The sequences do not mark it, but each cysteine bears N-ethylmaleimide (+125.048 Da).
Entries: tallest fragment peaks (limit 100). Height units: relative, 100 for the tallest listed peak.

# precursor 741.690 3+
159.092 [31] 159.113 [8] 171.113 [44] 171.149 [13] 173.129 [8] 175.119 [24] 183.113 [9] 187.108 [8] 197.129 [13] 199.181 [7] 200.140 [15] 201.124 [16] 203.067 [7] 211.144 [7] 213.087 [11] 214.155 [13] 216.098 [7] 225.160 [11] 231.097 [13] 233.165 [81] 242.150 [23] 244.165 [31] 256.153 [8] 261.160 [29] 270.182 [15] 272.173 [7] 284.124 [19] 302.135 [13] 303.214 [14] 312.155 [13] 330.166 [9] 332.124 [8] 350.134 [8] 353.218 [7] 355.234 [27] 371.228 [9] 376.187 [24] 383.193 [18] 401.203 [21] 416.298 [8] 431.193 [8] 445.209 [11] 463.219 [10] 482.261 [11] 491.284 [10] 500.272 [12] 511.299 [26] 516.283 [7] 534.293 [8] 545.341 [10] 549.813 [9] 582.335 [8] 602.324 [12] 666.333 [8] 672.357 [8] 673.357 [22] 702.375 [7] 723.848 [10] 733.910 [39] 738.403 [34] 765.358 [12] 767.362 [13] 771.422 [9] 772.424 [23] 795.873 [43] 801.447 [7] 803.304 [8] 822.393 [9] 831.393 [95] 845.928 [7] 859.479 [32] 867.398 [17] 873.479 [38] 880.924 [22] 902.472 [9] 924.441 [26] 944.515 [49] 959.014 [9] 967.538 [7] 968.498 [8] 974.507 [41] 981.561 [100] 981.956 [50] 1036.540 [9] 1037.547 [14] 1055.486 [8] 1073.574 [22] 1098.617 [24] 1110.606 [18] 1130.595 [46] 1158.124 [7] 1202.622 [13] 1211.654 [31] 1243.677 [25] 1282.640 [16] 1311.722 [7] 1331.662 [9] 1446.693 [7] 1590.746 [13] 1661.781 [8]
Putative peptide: LFDSVAGSDEEVDWQELKR [confident, 99%]
PTMs: none
Backbone bonds with an ion: 17 of 18
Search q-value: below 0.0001
Organism: Drosophila melanogaster
Neutral mass: 2222.048 Da
Residues whose order the peaks leave open: W14-Q15
Peak annotations: 175.119 = y1, 303.214 = y2, 416.298 = y3, 545.341 = y4, 859.479 = y6, 974.507 = y7, 1073.574 = y8, 1202.622 = y9, 1331.662 = y10, 666.333 = y10²⁺, 1446.693 = y11, 723.848 = y11²⁺, 767.362 = y12²⁺, 1590.746 = y13, 795.873 = y13²⁺, 1661.781 = y14, 831.393 = y14²⁺, 880.924 = y15²⁺, 924.441 = y16²⁺, 981.956 = y17²⁺, 1055.486 = y18²⁺, 261.160 = b2, 376.187 = b3, 463.219 = b4, 200.140 = y3-NH3²⁺, 822.393 = y14-H2O²⁺, 445.209 = b4-H2O, 233.165 = a2, 216.098 = int AGS, 284.124 = int DSV-H2O, 302.135 = int DSV, 332.124 = int FDS-H2O, 350.134 = int FDS, 353.218 = int ELK-H2O, 371.228 = int ELK, 159.092 = Imm-W

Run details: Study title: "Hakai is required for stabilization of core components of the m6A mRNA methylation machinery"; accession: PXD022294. The sample derives from Drosophila melanogaster. Sample details: strain: S2R+; material: cells; genotype: control knockdown (lacZ dsRNA). Protein digestion was performed with trypsin. Acquisition: HCD on Q Exactive Plus.